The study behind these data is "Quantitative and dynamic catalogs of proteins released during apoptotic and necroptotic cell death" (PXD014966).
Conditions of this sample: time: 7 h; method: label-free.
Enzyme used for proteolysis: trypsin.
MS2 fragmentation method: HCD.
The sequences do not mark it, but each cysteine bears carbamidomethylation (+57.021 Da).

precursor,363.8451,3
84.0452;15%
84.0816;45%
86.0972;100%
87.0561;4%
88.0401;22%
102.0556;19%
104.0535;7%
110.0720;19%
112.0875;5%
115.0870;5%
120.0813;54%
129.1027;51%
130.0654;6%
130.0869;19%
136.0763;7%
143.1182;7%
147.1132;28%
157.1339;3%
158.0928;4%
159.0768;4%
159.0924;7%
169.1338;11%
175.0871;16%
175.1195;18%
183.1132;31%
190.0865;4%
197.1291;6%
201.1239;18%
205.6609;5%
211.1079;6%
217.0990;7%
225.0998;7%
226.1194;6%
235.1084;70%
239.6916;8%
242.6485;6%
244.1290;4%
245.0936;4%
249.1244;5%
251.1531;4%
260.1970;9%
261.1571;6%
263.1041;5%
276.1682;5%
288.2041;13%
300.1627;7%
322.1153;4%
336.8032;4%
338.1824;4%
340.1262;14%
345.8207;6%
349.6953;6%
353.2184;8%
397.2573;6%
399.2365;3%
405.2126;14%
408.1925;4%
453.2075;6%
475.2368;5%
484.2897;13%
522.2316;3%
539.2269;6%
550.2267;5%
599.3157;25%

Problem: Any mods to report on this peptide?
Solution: None to report.

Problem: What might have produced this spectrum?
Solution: DFEVDSHIK, secure, 99%

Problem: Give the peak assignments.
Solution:
84.0452  E-H2O immonium
84.0816  K-NH3 immonium
86.0972  L/I immonium
88.0401  a1
102.0556  E immonium
110.0720  H immonium
120.0813  F immonium
129.1027  y1-H2O
130.0869  y1-NH3
147.1132  y1
225.0998  int SH
235.1084  a2
242.6485  y4++
245.0936  b2-H2O
251.1531  int HI
260.1970  y2
263.1041  b2
300.1627  y5++
322.1153  int DSH-H2O
338.1824  int SHI
340.1262  int DSH
349.6953  y6++
397.2573  y3
405.2126  y7-H2O++
453.2075  int DSHI
484.2897  y4
599.3157  y5

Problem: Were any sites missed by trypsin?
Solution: No, none.

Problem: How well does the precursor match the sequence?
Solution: Error -0.3 ppm vs. calculated m/z 363.8452.